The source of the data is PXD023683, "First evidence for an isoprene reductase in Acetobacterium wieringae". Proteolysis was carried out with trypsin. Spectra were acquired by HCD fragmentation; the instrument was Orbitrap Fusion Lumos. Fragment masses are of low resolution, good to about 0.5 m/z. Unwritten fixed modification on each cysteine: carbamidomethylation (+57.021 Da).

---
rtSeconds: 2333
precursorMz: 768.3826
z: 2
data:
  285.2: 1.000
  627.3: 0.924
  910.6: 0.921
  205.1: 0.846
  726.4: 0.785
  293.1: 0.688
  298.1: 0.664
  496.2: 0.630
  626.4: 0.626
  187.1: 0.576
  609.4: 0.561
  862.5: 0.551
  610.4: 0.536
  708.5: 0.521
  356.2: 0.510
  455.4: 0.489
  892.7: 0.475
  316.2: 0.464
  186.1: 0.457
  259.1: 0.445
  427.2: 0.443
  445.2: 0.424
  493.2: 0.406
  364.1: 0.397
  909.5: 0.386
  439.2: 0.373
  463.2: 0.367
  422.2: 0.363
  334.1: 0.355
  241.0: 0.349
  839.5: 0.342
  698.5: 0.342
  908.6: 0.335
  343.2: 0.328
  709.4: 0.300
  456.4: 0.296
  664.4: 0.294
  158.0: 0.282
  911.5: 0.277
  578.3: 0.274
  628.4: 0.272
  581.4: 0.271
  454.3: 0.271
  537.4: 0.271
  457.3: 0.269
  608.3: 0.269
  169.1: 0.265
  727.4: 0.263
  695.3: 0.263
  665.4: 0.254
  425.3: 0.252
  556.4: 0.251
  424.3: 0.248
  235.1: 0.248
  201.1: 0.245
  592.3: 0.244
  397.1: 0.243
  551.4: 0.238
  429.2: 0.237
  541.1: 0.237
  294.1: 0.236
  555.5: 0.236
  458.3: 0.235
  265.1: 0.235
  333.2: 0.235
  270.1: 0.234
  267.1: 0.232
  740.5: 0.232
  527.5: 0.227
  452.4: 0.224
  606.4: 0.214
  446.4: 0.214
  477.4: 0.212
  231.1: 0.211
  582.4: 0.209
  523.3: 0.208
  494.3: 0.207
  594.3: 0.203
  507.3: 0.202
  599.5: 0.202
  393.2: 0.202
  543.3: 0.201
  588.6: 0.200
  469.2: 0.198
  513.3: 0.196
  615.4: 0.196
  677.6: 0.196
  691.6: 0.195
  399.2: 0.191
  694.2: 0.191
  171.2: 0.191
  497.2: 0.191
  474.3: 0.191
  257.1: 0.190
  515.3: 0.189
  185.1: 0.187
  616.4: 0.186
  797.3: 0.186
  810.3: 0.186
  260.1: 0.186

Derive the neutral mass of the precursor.
In daltons, 1534.751, from (m/z − 1.00728) × 2.

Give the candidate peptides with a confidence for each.
NAVATGLVLAYEEGE (confidence 99%)

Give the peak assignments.
y2 (205.1); y3 (334.1); y4 (463.2); y5 (626.4); y7 (810.3); y8 (909.5); b2 (186.1); b3 (285.2); b4 (356.2); b5 (457.3); b7 (627.3); b8 (726.4); b9 (839.5); b10 (910.6); b2-NH3 (169.1); b3-H2O (267.1); b5-H2O (439.2); b6-H2O (496.2); b7-H2O (609.4); b8-H2O (708.5); a3 (257.1); a5 (429.2); b7 iso1 (628.4); b8 iso1 (727.4); b10 iso1 (911.5)

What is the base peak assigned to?
The signal at m/z 285.2 is annotated b3: the first 3 residues (NAV), charge 1+.

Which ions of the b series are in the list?
b2, b3, b4, b5, b7, b8, b9 and b10.

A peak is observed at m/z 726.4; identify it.
The signal at m/z 726.4 is annotated b8: the first 8 residues (NAVATGLV), charge 1+.

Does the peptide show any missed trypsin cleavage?
No missed sites.